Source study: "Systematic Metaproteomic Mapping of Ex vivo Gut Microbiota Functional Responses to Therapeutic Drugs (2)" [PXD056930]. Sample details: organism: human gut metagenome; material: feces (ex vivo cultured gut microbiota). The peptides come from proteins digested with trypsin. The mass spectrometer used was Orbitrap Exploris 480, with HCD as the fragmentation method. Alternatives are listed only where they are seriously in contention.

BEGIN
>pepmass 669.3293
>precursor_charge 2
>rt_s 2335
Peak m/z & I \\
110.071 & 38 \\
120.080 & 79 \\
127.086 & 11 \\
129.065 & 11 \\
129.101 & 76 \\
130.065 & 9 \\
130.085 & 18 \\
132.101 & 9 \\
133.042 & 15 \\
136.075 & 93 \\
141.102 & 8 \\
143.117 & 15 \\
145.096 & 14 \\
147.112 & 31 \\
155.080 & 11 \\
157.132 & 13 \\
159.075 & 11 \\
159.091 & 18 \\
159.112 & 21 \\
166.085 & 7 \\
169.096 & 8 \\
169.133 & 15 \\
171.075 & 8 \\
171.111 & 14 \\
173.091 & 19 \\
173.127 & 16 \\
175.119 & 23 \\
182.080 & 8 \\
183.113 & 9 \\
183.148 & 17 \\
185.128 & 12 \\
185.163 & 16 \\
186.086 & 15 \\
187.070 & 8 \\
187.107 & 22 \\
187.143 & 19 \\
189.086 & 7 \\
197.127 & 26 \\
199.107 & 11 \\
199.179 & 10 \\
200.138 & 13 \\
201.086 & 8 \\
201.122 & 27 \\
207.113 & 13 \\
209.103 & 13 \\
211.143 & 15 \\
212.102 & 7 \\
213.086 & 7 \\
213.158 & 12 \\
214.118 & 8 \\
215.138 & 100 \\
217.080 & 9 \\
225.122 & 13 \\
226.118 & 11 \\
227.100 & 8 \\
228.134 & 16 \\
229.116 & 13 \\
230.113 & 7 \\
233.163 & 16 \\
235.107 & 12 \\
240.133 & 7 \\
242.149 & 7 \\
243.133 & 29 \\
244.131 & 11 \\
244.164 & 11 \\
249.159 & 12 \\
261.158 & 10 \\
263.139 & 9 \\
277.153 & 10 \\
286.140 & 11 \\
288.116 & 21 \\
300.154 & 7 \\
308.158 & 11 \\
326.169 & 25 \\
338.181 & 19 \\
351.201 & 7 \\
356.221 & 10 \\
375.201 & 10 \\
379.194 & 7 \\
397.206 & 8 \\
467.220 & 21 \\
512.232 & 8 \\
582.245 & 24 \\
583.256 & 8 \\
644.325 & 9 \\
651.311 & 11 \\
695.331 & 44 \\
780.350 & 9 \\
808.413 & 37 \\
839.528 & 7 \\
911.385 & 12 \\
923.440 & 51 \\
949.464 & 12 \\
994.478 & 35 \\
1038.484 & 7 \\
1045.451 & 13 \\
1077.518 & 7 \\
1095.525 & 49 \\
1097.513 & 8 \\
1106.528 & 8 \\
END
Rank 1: ELTADIIDEYR [secure, 99%]
Monoisotopic mass: 1336.6511 Da
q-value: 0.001
Neutral mass: 1336.644 Da
Order not fixed by the main ion series: E1-L2
Fragment assignments: 136.075 -> Y immonium | 175.119 -> y1+ | 215.138 -> a2+ | 225.122 -> b2-H2O+ | 243.133 -> b2+ | 288.116 -> internal TAD | 300.154 -> internal ADI | 326.169 -> b3-H2O+ | 338.181 -> y2+ | 397.206 -> b4-H2O+ | 467.220 -> y3+ | 512.232 -> b5-H2O+ | 582.245 -> y4+ | 695.331 -> y5+ | 808.413 -> y6+ | 923.440 -> y7+ | 994.478 -> y8+ | 1077.518 -> y9-H2O+ | 1095.525 -> y9+